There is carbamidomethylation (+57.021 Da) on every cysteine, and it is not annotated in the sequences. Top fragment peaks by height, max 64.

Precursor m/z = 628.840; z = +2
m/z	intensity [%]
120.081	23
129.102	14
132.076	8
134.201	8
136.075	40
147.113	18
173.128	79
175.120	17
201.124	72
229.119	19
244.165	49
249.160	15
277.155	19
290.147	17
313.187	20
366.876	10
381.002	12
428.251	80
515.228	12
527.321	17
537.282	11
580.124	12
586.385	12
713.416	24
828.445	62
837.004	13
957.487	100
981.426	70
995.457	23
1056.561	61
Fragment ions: [(147.113, "y1"), (244.165, "y2"), (428.251, "y4"), (527.321, "y5"), (713.416, "y7"), (828.445, "y8"), (957.487, "y9"), (1056.561, "y10"), (201.124, "b2"), (129.102, "y1-H2O"), (313.187, "y3-H2O"), (173.128, "a2"), (229.119, "int VE")]
Proposed sequence: SLVEDSVVPSPK, 99%
Calculated mass: 1255.6660 Da | Intensity explained: 66% | Backbone bonds with an ion: 8 of 11 | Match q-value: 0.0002 | Observed mass: 1255.665 Da | Order not fixed by the main ion series: S1-L2, S6-V7, P9-S10

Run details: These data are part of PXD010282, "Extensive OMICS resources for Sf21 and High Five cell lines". Species listed for the study: Spodoptera frugiperda and Trichoplusia ni. Cleavage enzyme: trypsin. These are deconvoluted peaks, so an ion of higher charge, the precursor included, can appear at its 1+ m/z.